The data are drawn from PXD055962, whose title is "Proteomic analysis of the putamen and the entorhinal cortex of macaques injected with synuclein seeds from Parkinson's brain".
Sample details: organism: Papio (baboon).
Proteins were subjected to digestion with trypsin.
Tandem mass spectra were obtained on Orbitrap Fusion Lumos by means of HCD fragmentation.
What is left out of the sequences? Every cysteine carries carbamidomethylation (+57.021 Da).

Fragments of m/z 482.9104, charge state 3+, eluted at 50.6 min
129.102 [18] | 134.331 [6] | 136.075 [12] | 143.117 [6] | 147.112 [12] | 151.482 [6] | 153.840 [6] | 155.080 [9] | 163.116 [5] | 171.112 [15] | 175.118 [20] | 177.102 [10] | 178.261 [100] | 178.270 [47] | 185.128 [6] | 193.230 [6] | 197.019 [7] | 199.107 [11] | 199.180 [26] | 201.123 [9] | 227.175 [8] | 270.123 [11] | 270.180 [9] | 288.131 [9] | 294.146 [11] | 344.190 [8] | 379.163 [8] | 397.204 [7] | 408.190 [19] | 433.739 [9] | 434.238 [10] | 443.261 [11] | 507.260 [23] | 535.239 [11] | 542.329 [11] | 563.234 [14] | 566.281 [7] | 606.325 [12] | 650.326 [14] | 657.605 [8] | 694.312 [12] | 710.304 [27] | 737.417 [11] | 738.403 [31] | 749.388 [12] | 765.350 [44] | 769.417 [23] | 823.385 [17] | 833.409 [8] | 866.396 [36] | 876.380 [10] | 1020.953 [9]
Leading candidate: EWQHFLVVNM[+15.9949]K, 99%
Modifications: oxidation on M10; Neutral mass: 1445.709 Da; Order taken from the database: E1-H4, F5-L6
Peaks accounted for: 147.11 -> y1, 294.15 -> y2, 408.19 -> y3, 507.26 -> y4, 606.33 -> y5, 433.74 -> y7^2+, 129.10 -> y1-H2O, 344.19 -> y3-CH4SO, 443.26 -> y4-CH4SO, 542.33 -> y5-CH4SO, 563.23 -> b4-H2O, 710.30 -> b5-H2O, 823.39 -> b6-H2O, 288.13 -> a2, 434.24 -> y7^2+ isotope